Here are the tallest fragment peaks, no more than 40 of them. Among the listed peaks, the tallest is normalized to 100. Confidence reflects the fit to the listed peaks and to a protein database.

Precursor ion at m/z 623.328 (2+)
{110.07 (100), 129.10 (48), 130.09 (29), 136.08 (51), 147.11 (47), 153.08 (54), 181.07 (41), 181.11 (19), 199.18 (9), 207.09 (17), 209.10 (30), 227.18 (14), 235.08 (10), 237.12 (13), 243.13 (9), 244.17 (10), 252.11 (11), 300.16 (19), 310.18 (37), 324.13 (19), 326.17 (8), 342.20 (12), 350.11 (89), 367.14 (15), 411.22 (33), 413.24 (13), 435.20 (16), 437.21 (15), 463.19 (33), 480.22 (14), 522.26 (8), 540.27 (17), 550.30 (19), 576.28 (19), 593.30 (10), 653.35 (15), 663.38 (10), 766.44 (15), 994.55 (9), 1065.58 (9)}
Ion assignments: imm. H = 110.07 | y1-H2O = 129.10 | y1-NH3 = 130.09 | imm. Y = 136.08 | y1 = 147.11 | a1 = 153.08 | b1 = 181.07 | internal IL-CO = 199.18 | internal IL = 227.18 | internal LE = 243.13 | b2 = 252.11 | internal ADI = 300.16 | y2 = 310.18 | internal DIL = 342.20 | b3 = 367.14 | y3 = 411.22 | internal ADIL = 413.24 | b4 = 480.22 | y4-H2O = 522.26 | y4 = 540.27 | b5 = 593.30 | y5 = 653.35 | y6 = 766.44 | y8 = 994.55 | y9 = 1065.58
Best candidate: [Carbamyl]-HADILLETYK (confidence 99%)
Chemical formula: C56H88N14O18
Calculated mass: 1244.6401 Da
Intensity explained: 66%
Cleavages seen: 9 of 9
Protein's organism: Homo sapiens
Measured neutral mass: 1244.641 Da
Order taken from the database: none

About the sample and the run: The specimen is from Homo sapiens. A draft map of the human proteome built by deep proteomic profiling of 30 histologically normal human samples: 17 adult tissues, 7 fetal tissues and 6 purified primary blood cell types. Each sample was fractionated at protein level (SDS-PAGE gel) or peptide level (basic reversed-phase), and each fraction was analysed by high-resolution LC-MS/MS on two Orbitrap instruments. Sample details: clinical group: histologically normal; time: adult; material: CD4+ T cells; extract: basic reversed-phase peptide fractionation; method: basic reversed-phase fractionation, LTQ Orbitrap Velos; fraction: 03. Fragmentation mode: HCD.